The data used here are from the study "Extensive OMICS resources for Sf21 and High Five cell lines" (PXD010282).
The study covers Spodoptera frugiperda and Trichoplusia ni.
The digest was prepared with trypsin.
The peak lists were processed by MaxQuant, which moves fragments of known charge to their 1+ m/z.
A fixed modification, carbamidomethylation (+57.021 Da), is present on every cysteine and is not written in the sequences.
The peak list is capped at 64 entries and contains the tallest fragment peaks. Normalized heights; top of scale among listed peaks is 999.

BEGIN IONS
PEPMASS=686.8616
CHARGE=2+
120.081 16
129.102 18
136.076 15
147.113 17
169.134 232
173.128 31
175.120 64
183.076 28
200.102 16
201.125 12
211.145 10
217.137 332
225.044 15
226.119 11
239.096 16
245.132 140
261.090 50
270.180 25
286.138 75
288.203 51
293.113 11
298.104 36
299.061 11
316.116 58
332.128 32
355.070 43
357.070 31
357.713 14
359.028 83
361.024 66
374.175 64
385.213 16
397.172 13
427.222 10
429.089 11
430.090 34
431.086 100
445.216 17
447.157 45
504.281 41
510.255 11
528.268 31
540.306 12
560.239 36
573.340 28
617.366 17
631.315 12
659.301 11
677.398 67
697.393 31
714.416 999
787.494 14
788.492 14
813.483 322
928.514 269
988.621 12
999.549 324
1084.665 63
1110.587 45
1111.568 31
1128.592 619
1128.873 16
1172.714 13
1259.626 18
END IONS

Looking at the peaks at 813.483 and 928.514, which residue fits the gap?
The residue mass of aspartate (D) is 115.027, which matches the gap of 115.031.

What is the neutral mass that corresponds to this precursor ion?
First m/z − 1.00728, then × 2: 1371.709 Da.

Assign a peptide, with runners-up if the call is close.
1. LMEADVPISELR	99%

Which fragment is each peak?
173.128 -> internal-IS-CO, 175.120 -> y1, 201.125 -> internal-IS, 211.145 -> internal-PI, 217.137 -> a2, 245.132 -> b2, 261.090 -> internal-ME, 286.138 -> internal-ADV, 288.203 -> y2, 298.104 -> internal-EAD-H2O, 316.116 -> internal-EAD, 332.128 -> internal-MEA, 357.713 -> y6^2, 374.175 -> b3, 427.222 -> internal-PISE, 445.216 -> b4, 447.157 -> internal-MEAD, 504.281 -> y4, 540.306 -> internal-PISEL, 560.239 -> b5, 617.366 -> y5, 631.315 -> a6, 659.301 -> b6, 697.393 -> y6-NH3, 714.416 -> y6, 813.483 -> y7, 928.514 -> y8, 999.549 -> y9, 1110.587 -> y10-H2O, 1111.568 -> y10-NH3, 1128.592 -> y10, 1259.626 -> y11

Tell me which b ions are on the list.
b2, b3, b4, b5 and b6.

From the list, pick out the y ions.
y1, y2, y4, y5, y6, y7, y8, y9, y10 and y11.

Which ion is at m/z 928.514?
m/z 928.514 = y8; the last 8 residues (DVPISELR), charge 1+.

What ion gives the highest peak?
Ion y6 is the peak at m/z 714.416: the last 6 residues (PISELR), charge 1+.